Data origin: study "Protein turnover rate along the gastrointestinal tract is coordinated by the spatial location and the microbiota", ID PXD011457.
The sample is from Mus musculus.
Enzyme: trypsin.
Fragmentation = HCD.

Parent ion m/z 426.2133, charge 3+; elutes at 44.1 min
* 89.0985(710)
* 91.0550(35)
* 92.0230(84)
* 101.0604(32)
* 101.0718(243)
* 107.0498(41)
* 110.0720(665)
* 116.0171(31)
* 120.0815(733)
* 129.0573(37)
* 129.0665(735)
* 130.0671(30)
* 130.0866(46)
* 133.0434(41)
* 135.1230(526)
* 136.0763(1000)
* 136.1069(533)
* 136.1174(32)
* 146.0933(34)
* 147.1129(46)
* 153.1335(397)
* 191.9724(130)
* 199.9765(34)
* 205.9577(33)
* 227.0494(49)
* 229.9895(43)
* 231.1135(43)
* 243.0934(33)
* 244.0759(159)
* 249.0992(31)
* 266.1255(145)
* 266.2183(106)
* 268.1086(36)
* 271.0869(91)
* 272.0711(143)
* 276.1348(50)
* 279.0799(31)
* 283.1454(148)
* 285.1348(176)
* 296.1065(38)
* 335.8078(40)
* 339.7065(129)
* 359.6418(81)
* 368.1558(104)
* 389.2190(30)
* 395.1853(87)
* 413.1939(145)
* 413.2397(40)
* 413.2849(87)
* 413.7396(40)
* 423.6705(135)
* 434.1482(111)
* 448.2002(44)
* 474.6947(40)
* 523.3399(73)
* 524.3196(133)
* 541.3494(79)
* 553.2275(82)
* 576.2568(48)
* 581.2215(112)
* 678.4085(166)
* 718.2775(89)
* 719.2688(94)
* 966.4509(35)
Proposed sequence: QC(cam)YFHQFLK(+6) (confidence 0.99)
Molecular formula: C54[13C]6H83N15O14S | Theoretical neutral mass: 1275.6166 Da | Precursor mass error: +1.2 ppm | Protein's organism: Mus musculus | Observed mass: 1275.618 Da
Assigned peaks:
101.0718 → a1
110.0720 → Imm-H
120.0815 → Imm-F
133.0434 → Imm-C(cam)
135.1230 → y1-H2O
136.0763 → Imm-Y
136.1069 → y1-NH3
153.1335 → y1
266.1255 → internal-HQ
266.2183 → y2
271.0869 → b2-H2O
272.0711 → b2-NH3
276.1348 → internal-QF
285.1348 → internal-FH
339.7065 → y5++
359.6418 → b5-H2O++
389.2190 → internal-QFL
413.1939 → internal-FHQ
413.2397 → y6++
413.2849 → y3
413.7396 → y6++ isotope
423.6705 → b6-H2O++
434.1482 → b3-H2O
448.2002 → internal-YFH
524.3196 → y4-NH3
541.3494 → y4
576.2568 → internal-YFHQ
581.2215 → b4-H2O
678.4085 → y5
718.2775 → b5-H2O
719.2688 → b5-NH3